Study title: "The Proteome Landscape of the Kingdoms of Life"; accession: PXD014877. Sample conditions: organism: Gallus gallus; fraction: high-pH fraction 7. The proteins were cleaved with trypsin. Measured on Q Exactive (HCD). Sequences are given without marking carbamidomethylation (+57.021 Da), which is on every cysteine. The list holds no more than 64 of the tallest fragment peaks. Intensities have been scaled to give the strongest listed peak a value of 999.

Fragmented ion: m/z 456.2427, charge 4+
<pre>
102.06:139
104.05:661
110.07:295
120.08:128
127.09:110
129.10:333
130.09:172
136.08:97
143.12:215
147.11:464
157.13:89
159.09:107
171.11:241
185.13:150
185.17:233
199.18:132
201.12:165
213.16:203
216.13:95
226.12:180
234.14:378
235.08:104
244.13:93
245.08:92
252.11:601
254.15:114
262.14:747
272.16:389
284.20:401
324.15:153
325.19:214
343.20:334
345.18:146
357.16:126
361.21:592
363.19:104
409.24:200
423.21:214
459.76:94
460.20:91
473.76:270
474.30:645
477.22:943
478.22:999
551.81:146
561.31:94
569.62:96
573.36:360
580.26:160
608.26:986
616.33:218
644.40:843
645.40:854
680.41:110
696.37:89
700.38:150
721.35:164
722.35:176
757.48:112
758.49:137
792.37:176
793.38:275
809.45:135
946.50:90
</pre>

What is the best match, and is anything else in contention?
VWHLVRPVDEIDESK (confidence 0.99)

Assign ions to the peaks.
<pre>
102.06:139 imm(E)
104.05:661 n/a
110.07:295 imm(H)
120.08:128 n/a
127.09:110 n/a
129.10:333 y1-H2O
130.09:172 y1-NH3
136.08:97 n/a
143.12:215 n/a
147.11:464 y1
157.13:89 n/a
159.09:107 imm(W)
171.11:241 n/a
185.13:150 n/a
185.17:233 n/a
199.18:132 n/a
201.12:165 n/a
213.16:203 n/a
216.13:95 y2-H2O
226.12:180 n/a
234.14:378 y2
235.08:104 n/a
244.13:93 n/a
245.08:92 n/a
252.11:601 n/a
254.15:114 n/a
262.14:747 n/a
272.16:389 n/a
284.20:401 n/a
324.15:153 n/a
325.19:214 n/a
343.20:334 n/a
345.18:146 y3-H2O
357.16:126 n/a
361.21:592 n/a
363.19:104 y3
409.24:200 n/a
423.21:214 b3
459.76:94 n/a
460.20:91 n/a
473.76:270 n/a
474.30:645 n/a
477.22:943 n/a
478.22:999 y4
551.81:146 b9(2+)
561.31:94 n/a
569.62:96 n/a
573.36:360 n/a
580.26:160 n/a
608.26:986 n/a
616.33:218 b10(2+)
644.40:843 n/a
645.40:854 n/a
680.41:110 n/a
696.37:89 n/a
700.38:150 y12(2+)
721.35:164 n/a
722.35:176 n/a
757.48:112 n/a
758.49:137 n/a
792.37:176 n/a
793.38:275 n/a
809.45:135 n/a
946.50:90 n/a
</pre>
Probably co-isolated: NHPQMIAVLVDK (3+), giving 252.11 b2, 262.14 y2, 361.21 y3, 474.30 y4, 477.22 b4, 573.36 y5, 608.26 b5, 644.40 y6, 721.35 b6, 757.48 y7